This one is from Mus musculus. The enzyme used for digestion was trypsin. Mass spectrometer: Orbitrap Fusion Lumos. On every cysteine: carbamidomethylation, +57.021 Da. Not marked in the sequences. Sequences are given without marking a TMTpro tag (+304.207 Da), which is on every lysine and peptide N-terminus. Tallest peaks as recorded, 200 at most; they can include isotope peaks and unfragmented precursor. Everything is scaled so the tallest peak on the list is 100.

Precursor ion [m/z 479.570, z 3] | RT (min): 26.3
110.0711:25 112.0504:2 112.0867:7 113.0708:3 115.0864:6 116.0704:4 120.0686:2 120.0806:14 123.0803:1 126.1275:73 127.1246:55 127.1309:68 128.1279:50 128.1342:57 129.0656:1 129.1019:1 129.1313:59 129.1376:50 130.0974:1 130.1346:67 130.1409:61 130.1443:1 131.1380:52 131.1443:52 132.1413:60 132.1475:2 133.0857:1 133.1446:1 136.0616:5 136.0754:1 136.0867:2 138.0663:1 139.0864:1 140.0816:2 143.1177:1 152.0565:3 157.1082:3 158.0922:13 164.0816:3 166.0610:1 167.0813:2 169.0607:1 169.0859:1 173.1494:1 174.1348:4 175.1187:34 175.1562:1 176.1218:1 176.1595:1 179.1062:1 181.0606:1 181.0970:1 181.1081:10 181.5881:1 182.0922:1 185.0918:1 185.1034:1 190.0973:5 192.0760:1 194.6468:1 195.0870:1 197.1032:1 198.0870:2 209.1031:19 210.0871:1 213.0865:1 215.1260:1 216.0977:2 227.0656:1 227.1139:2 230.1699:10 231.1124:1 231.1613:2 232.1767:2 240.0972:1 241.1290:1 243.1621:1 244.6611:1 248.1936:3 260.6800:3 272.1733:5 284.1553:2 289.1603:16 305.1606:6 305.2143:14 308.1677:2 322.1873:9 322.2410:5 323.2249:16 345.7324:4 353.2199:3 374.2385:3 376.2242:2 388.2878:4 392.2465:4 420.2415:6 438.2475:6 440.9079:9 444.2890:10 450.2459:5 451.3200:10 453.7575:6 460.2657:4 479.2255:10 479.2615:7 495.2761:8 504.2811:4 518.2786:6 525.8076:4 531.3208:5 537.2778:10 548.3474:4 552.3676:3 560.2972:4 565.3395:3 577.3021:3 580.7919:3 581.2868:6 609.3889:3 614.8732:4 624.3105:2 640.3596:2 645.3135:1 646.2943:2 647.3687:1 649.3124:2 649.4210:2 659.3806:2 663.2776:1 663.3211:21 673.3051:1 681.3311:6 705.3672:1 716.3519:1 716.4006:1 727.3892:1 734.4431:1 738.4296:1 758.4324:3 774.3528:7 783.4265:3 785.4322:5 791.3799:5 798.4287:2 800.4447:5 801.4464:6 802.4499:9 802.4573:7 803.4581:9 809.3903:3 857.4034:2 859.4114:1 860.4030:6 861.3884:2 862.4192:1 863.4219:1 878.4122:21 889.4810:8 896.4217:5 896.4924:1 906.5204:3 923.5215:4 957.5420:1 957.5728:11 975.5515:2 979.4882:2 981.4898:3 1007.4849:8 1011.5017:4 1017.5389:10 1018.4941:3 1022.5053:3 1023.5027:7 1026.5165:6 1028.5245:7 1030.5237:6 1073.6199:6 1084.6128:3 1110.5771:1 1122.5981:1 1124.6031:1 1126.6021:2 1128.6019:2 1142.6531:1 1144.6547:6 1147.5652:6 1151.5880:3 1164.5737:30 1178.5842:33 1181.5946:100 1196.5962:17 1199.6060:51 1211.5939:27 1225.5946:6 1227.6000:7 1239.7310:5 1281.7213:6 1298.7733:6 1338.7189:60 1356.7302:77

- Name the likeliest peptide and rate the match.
  RSQGS(ph)SQFR, 95%

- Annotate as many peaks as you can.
  imm R-NH3 at 112.0867, imm F at 120.0806, reporter at 126.1275, reporter at 127.1246, reporter at 127.1309, reporter at 128.1279, reporter at 128.1342, reporter at 129.1313, reporter at 129.1376, reporter at 130.1346, reporter at 130.1409, reporter at 130.1443, reporter at 131.1380, reporter at 131.1443, reporter at 132.1413, reporter at 132.1475, reporter at 133.1446, y1-H2O at 157.1082, y1-NH3 at 158.0922, y1 at 175.1187, y1 iso1 at 176.1218, b1^2 at 231.1613, y2-NH3 at 305.1606, tag ion at 305.2143, y2 at 322.1873, y3 at 450.2459, b2-NH3 at 531.3208, y4 at 537.2778, b2 at 548.3474, b3-NH3 at 659.3806, y6-H3PO4 at 663.3211, b4-NH3 at 716.4006, y7-H3PO4 at 791.3799, b5-H3PO4 at 802.4499, b5-H3PO4 iso1 at 803.4581, y8-H3PO4 at 878.4122, b6-H3PO4 at 889.4810, b7-H3PO4 at 1017.5389

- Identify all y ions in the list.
  y1, y2, y3 and y4.

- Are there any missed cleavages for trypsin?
  The count is 1, after R1.

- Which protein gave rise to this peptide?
  Serine/threonine-protein phosphatase 2A 56 kDa regulatory subunit alpha isoform (Ppp2r5a, Q6PD03), residues 37 to 45.

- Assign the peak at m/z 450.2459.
  The peak at m/z 450.2459 is assigned to y3, which represents the last 3 residues (QFR), charge 1+.